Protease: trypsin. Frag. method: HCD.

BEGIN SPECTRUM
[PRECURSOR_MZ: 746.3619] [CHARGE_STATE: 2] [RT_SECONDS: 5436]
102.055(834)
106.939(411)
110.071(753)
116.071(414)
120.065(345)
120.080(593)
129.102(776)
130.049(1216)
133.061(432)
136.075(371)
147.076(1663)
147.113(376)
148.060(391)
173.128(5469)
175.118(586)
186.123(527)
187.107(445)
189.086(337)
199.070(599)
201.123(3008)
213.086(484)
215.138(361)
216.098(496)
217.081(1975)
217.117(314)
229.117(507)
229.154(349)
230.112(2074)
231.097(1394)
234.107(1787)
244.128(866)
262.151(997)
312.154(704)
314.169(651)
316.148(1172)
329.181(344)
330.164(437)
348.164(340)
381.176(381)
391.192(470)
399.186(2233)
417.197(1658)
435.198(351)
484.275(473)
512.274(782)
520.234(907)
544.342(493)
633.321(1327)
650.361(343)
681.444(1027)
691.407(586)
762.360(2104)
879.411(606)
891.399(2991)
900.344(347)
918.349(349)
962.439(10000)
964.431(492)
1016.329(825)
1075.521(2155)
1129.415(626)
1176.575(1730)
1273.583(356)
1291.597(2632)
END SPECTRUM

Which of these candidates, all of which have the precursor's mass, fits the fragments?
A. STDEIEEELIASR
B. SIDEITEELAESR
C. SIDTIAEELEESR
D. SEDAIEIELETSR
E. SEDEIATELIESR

Pick C, SIDTIAEELEESR.

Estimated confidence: 0.99
Explained peaks:
102.055: imm E
173.128: a2
175.118: y1
189.086: DT-CO internal
199.070: DT-H2O internal
201.123: b2
215.138: TI internal
217.081: DT internal
229.117: ID internal
262.151: y2
312.154: IDT-H2O internal
314.169: IAE internal
316.148: b3
330.164: IDT internal
391.192: y3
399.186: b4-H2O
417.197: b4
512.274: b5-H2O
520.234: y4
633.321: y5
762.360: y6
891.399: y7
962.439: y8
1075.521: y9
1176.575: y10
1273.583: y11-H2O
1291.597: y11